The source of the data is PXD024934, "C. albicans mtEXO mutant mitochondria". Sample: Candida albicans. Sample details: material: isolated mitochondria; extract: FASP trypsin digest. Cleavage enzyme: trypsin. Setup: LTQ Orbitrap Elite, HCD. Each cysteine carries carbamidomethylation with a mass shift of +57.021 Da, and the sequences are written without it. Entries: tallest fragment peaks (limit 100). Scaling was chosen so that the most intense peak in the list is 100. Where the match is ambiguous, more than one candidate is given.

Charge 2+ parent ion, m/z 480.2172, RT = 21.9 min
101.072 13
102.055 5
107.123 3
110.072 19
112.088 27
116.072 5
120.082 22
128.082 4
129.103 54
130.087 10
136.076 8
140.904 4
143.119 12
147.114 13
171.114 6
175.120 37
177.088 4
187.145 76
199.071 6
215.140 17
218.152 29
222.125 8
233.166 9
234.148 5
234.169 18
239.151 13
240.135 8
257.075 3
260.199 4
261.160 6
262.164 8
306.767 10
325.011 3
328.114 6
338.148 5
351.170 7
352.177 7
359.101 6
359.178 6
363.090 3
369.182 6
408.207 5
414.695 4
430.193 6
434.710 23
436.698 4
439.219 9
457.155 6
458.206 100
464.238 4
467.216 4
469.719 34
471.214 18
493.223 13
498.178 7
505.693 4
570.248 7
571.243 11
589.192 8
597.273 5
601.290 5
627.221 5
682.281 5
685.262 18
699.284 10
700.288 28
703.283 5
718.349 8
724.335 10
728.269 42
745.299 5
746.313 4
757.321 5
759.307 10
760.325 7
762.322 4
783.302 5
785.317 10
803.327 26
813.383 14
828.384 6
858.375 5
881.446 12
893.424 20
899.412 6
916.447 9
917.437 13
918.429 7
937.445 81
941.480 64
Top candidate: TLTEASCR and a sodium ion in place of a proton (+21.982 Da), position not fixed by the fragments, long shot
Fragment matches:
175.120 y(1)
493.223 y(4)
745.299 y(6)
858.375 y(7)
215.140 b(2)
467.216 b(4)
785.317 b(7)
627.221 y(5)-NH3
728.269 y(6)-NH3
187.145 a(2)
439.219 a(4)
757.321 a(7)
471.214 parent-H2O²⁺
112.088 immonium R-NH3